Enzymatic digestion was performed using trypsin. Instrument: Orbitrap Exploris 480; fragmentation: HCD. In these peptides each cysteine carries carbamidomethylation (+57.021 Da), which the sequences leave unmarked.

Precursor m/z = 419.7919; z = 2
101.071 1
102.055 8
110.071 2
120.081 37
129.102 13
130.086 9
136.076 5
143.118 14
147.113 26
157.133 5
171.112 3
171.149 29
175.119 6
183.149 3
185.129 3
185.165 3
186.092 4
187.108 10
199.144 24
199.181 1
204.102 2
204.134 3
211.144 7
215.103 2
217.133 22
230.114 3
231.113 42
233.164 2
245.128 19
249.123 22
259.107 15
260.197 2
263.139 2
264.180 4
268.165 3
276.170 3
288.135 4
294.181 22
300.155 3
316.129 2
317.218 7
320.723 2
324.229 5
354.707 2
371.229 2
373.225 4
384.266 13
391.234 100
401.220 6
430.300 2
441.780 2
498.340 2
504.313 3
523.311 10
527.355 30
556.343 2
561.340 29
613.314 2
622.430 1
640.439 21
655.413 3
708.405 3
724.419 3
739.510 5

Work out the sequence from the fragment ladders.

The precursor m/z of 419.7919 at charge 2+ translates to a neutral mass of 837.569 Da.

Stepping through the y ions from the C-terminus, beginning from water plus a proton (19.018):
y1 147.113: +128.095 = K
y2 204.134: +57.021 = G
y3 317.218: +113.084 = L/I
y4 430.300: +113.082 = L/I
y5 527.355: +97.055 = P
y6 640.439: +113.084 = L/I
y7 739.510: +99.071 = V
The whole peptide (MH+) lies 99.07 above the last y ion, matching V

With a calculated mass of 837.569 Da, VVIPLLGK is the matched peptide. The masses do not tell L from I, so that choice is not read from the ladders.

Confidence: high
Fragment ions: 147.113 -> y1; 204.134 -> y2; 317.218 -> y3; 430.300 -> y4; 527.355 -> y5; 264.180 -> y5^2; 640.439 -> y6; 320.723 -> y6^2; 739.510 -> y7; 199.144 -> b2; 129.102 -> y1-H2O; 130.086 -> y1-NH3; 187.108 -> y2-NH3; 171.149 -> a2; 324.229 -> int IPL